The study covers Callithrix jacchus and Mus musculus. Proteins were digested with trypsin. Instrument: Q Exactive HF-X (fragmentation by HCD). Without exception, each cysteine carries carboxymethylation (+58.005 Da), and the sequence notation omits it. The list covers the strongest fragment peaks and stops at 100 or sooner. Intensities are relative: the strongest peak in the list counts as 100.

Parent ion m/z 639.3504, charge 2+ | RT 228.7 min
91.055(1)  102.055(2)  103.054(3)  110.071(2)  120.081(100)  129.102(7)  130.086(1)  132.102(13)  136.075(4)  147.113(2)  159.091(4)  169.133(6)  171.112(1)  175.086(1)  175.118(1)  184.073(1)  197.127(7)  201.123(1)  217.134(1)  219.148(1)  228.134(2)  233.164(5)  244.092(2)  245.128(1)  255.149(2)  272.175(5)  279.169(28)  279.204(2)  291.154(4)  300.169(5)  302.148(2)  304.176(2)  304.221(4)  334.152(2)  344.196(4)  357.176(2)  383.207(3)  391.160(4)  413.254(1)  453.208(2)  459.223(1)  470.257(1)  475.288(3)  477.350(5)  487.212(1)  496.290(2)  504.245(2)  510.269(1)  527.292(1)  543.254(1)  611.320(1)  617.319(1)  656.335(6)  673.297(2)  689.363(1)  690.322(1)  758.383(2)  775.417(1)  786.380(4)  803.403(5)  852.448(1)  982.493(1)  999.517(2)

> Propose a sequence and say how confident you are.
  WLLNEFPVFI (0.99)

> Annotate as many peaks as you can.
132.102  y1 +I
279.169  y2 +F
475.288  y4 +PV
300.169  b2 +WL
413.254  b3 +L
527.292  b4 +N
656.335  b5 +E
803.403  b6 +F
999.517  b8 +PV
510.269  b4-NH3
786.380  b6-NH3
982.493  b8-NH3
272.175  a2
169.133  internal PV-CO
197.127  internal PV
217.134  internal FP-CO
228.134  internal LN
244.092  internal NE
245.128  internal FP
344.196  internal FPV
357.176  internal LNE
391.160  internal NEF
470.257  internal LLNE
504.245  internal LNEF
102.055  imm. E
120.081  imm. F
159.091  imm. W

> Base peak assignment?
The ion observed at m/z 120.081 is imm. F. It represents the immonium ion of phenylalanine.

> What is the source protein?
Contactin-1 (Cntn1, P12960, Mus musculus), residues 172 to 181; number of other genes with the same peptide: 1.

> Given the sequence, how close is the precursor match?
Calculated m/z: 639.3501; error: +0.5 ppm.

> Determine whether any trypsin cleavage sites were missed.
It has none.